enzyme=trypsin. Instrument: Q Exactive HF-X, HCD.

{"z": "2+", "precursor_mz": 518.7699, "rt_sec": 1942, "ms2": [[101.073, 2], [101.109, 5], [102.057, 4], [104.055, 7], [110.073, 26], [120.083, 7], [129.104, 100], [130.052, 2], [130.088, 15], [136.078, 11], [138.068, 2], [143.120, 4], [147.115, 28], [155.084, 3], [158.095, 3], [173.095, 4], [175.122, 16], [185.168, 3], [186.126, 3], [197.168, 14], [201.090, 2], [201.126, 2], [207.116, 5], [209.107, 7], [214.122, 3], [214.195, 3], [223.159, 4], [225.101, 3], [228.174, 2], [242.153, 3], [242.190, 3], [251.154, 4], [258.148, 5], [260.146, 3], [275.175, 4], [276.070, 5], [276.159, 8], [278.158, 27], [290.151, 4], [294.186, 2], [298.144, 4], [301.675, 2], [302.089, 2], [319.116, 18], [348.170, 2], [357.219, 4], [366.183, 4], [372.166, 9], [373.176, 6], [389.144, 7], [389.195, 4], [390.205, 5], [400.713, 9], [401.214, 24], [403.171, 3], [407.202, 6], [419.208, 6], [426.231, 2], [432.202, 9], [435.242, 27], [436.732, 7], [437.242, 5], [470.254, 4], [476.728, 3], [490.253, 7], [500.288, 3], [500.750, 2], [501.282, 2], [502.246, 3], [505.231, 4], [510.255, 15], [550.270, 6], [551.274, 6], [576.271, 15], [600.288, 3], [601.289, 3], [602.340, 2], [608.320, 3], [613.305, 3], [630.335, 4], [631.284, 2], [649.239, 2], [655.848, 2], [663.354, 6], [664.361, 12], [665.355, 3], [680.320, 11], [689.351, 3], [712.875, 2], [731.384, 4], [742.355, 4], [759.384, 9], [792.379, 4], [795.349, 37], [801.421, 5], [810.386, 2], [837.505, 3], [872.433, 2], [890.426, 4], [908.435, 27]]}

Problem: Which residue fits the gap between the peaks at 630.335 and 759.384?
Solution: The step is 129.049; glutamate (E) has residue mass 129.043 and matches it.

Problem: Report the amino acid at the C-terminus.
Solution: Lysine, symbol K.

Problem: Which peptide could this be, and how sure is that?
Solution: KIDC[+57.0215]IEMK
Estimated confidence: 99%
Competing matches: nothing close

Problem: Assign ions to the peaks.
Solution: 147.115 = y1, 278.158 = y2, 407.202 = y3, 680.320 = y5, 795.349 = y6, 908.435 = y7, 242.190 = b2, 357.219 = b3, 630.335 = b5, 759.384 = b6, 890.426 = b7, 129.104 = y1-H2O, 130.088 = y1-NH3, 260.146 = y2-H2O, 389.195 = y3-H2O, 613.305 = b5-NH3, 742.355 = b6-NH3, 101.109 = a1, 214.195 = a2, 602.340 = a5, 731.384 = a6, 510.255 = parent-NH3^2, 403.171 = internal-C[+57.0215]IE, 102.057 = immonium E, 104.055 = immonium M

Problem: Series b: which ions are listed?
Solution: b2, b3, b5, b6 and b7.

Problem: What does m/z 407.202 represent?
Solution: m/z 407.202 = y3; the last 3 residues (EMK), charge 1+.

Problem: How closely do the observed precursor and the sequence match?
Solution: Theory gives m/z 518.7619; the error is then +15.4 ppm.